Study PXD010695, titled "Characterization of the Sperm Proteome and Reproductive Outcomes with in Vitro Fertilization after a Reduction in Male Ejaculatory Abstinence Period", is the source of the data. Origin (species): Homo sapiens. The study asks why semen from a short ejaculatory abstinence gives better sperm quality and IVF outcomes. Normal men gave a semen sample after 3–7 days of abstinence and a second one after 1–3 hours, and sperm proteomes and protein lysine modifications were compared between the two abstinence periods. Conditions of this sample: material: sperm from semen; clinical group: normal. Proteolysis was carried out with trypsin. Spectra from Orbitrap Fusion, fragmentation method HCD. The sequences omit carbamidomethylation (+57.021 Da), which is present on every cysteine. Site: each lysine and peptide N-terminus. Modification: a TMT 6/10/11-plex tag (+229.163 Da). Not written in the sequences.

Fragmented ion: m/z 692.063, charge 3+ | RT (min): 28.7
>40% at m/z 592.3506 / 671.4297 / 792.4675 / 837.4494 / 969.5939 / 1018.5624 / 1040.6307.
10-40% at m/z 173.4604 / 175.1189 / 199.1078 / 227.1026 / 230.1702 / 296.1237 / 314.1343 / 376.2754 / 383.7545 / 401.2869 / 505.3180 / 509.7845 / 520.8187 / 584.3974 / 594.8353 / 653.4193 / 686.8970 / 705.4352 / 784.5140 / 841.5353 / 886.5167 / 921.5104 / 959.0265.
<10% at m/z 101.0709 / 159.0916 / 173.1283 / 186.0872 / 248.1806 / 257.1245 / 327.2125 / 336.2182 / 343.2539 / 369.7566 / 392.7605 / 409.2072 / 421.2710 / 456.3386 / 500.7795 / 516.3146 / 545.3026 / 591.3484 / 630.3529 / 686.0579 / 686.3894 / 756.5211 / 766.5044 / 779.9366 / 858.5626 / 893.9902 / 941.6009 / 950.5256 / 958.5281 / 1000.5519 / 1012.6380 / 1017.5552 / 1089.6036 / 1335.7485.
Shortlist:
1) SVNGKEDAIWN(deam)LLR (high, 99%)
Molecular formula: C87[13C]8H154N22[15N]2O27 | Monoisotopic mass: 2073.1624 Da | Matched intensity: 19% | Cleavages seen: 7 of 13 | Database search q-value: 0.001 | Source protein: Lactotransferrin (LTF, P02788) | Residues: 278-291
Identified fragments: 175.1189 (y1); 401.2869 (y3); 516.3146 (y4); 886.5167 (y7); 594.8353 (b7²⁺); 630.3529 (b8²⁺); 686.8970 (b9²⁺); 779.9366 (b10²⁺); 837.4494 (b11²⁺); 893.9902 (b12²⁺); 950.5256 (b13²⁺); 686.0579 (p-H2O³⁺); 686.3894 (p-NH3³⁺); 159.0916 (immonium W); 230.1702 (whole tag)